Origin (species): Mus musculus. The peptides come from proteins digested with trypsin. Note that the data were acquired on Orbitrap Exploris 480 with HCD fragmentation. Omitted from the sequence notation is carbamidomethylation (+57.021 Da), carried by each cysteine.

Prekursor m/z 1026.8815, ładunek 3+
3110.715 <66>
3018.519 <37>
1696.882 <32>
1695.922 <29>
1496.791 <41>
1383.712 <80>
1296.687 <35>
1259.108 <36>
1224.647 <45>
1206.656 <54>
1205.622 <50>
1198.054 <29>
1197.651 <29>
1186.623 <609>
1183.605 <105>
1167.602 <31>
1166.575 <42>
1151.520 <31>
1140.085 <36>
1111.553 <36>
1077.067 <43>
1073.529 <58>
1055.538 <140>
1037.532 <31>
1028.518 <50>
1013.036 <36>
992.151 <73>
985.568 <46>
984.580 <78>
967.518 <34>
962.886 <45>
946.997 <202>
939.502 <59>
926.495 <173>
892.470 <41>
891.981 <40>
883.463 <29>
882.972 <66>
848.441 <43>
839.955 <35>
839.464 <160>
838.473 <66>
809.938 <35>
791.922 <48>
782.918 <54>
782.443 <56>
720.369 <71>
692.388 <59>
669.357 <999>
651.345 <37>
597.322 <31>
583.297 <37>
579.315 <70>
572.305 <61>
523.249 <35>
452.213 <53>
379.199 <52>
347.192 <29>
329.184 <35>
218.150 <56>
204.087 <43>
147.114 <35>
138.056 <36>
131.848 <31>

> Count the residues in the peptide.
Residues: 30.

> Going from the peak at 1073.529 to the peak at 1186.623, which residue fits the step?
The gap comes to 113.094. The residue that fits is leucine or isoleucine (L/I), residue mass 113.084.

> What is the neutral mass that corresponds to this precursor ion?
(m/z − 1.00728) × 3 = 3077.623 Da.

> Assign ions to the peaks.
- 147.114: y1
- 218.150: y2
- 329.184: y3-H2O
- 347.192: y3
- 452.213: b5-H2O
- 523.249: int PPQEA
- 572.305: y5
- 583.297: y11-H2O^2
- 597.322: int PPTTLS
- 651.345: y6-H2O
- 669.357: y6
- 720.369: b7
- 782.443: y7
- 782.918: b16-H2O^2
- 791.922: b16^2
- 839.464: y8
- 839.955: b17-NH3^2
- 882.972: b18-H2O^2
- 883.463: b18-NH3^2
- 891.981: b18^2
- 926.495: y9
- 939.502: b19-H2O^2
- 946.997: y18^2
- 1037.532: y10-H2O
- 1055.538: y10
- 1073.529: b11
- 1077.067: b21^2
- 1140.085: b23-H2O^2
- 1166.575: y11-NH3
- 1183.605: y11
- 1186.623: b12
- 1205.622: b24^2
- 1296.687: y12
- 1383.712: y13
- 1496.791: y14
- 1695.922: b17

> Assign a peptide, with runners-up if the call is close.
SDPAVLHPGQALPPTTLSLQESGLPPQEAK, 0.99

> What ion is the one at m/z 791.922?
m/z 791.922 is assigned as b16^2, that is, the first 16 residues (SDPAVLHPGQALPPTT), charge 2+.

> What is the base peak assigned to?
m/z 669.357 is assigned as y6, that is, the last 6 residues (PPQEAK), charge 1+.

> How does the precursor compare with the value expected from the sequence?
Calculated m/z: 1026.8751; error: +6.3 ppm.